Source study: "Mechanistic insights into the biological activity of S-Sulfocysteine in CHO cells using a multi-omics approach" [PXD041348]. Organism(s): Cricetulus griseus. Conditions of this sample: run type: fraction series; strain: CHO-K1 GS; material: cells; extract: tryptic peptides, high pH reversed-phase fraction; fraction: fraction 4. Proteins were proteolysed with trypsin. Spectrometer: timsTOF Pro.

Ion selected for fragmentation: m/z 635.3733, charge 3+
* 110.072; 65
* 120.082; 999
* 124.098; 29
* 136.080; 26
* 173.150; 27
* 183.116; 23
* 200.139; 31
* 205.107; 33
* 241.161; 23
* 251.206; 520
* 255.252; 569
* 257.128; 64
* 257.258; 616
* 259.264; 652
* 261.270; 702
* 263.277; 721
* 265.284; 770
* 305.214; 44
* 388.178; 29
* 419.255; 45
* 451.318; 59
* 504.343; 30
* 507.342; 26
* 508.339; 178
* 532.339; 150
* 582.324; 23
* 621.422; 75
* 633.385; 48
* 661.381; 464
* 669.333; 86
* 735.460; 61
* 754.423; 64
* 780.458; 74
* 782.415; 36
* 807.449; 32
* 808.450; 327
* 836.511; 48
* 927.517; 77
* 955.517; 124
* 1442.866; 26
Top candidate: (+304.21)-NLEFFLTNLGK(+304.21)
Match probability: 0.99
Theoretical neutral mass: 1903.1064 Da
Bond coverage: 10 of 10
Cleavage: one end was not made by the enzyme
Order not shown by the fragments: none
Peak labels:
* 110.072; 65 unassigned
* 120.082; 999 immonium F
* 124.098; 29 unassigned
* 136.080; 26 unassigned
* 173.150; 27 unassigned
* 183.116; 23 unassigned
* 200.139; 31 unassigned
* 205.107; 33 unassigned
* 241.161; 23 unassigned
* 251.206; 520 unassigned
* 255.252; 569 unassigned
* 257.128; 64 unassigned
* 257.258; 616 unassigned
* 259.264; 652 unassigned
* 261.270; 702 unassigned
* 263.277; 721 unassigned
* 265.284; 770 unassigned
* 305.214; 44 intact tag
* 388.178; 29 unassigned
* 419.255; 45 b1
* 451.318; 59 y1
* 504.343; 30 a2
* 507.342; 26 unassigned
* 508.339; 178 y2
* 532.339; 150 b2
* 582.324; 23 unassigned
* 621.422; 75 y3
* 633.385; 48 a3
* 661.381; 464 b3
* 669.333; 86 unassigned
* 735.460; 61 y4
* 754.423; 64 unassigned
* 780.458; 74 a4
* 782.415; 36 unassigned
* 807.449; 32 unassigned
* 808.450; 327 b4
* 836.511; 48 y5
* 927.517; 77 a5
* 955.517; 124 b5
* 1442.866; 26 unassigned